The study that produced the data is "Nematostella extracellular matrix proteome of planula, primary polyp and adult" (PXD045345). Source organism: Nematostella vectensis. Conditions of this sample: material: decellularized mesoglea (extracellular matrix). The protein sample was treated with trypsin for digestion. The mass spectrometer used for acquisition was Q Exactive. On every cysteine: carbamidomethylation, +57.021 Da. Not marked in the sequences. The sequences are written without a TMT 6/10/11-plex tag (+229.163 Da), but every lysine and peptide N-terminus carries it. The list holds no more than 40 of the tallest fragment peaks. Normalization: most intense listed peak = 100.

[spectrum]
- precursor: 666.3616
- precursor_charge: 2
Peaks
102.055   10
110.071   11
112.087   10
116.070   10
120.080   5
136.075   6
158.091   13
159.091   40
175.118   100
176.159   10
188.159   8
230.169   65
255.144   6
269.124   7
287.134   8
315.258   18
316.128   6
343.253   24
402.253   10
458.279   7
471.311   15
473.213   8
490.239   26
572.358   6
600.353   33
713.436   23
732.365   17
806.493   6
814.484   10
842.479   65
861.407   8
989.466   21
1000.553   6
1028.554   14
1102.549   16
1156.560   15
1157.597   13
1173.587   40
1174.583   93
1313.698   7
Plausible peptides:
- LQELEWER	very high, 99%
Modifications: only the fixed ones; Elemental formula: C57[13C]4H95N14[15N]O18; Precursor error: +0.2 ppm; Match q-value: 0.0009; Species: Nematostella vectensis; Stretches of unproven order: none
Annotated peaks: 175.118: y1, 842.479: b5, 230.169: cleaved tag, 159.091: imm W, 600.353: b3, 490.239: y3, 343.253: b1, 713.436: b4, 989.466: y7, 315.258: a1, 732.365: y5, 471.311: b2, 1028.554: b6, 1157.597: b7, 158.091: y1-NH3, 112.087: imm R-NH3, 814.484: a5, 102.055: imm E, 861.407: y6, 287.134: y2-NH3, 473.213: y3-NH3, 572.358: a3, 316.128: internal EW